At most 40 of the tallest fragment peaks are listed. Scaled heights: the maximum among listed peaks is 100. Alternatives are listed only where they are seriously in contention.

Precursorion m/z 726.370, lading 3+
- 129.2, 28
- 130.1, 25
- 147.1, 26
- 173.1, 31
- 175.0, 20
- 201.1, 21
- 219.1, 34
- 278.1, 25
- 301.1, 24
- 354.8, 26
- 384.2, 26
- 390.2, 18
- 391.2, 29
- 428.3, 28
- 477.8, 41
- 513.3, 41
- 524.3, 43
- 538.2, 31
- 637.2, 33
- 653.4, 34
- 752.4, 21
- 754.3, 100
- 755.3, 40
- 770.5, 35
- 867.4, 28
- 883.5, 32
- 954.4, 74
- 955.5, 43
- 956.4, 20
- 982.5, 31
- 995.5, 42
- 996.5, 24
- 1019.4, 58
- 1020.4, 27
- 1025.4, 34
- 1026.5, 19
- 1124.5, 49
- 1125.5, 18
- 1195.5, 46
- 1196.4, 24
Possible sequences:
1. FVHEKEIVAEDDQVFLMK (prob. 99%)
PTMs: none
Explained intensity: 44%
Bonds covered: 12 of 17
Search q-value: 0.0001
Precursor neutral mass: 2176.088 Da
Residues the ladder does not order: F1-H3, K5-E6, D11-Q13
Ion assignments: 129.2 (y1-H2O+) | 147.1 (y1+) | 219.1 (a2+) | 278.1 (y2+) | 384.2 (b3+) | 391.2 (y3+) | 513.3 (b4+) | 538.2 (y4+) | 637.2 (y5+) | 752.4 (b6-H2O+) | 770.5 (b6+) | 883.5 (b7+) | 982.5 (b8+) | 995.5 (y8+) | 996.5 (y8+ isotope) | 1124.5 (y9+) | 1125.5 (y9+ isotope) | 1195.5 (y10+) | 1196.4 (y10+ isotope)

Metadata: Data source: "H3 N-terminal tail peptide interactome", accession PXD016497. Taxonomy: Xenopus laevis. Protein digestion was performed with trypsin. Fragmentation was carried out by HCD, with Orbitrap Fusion as the instrument. Fragment masses are of low resolution, good to about 0.5 m/z.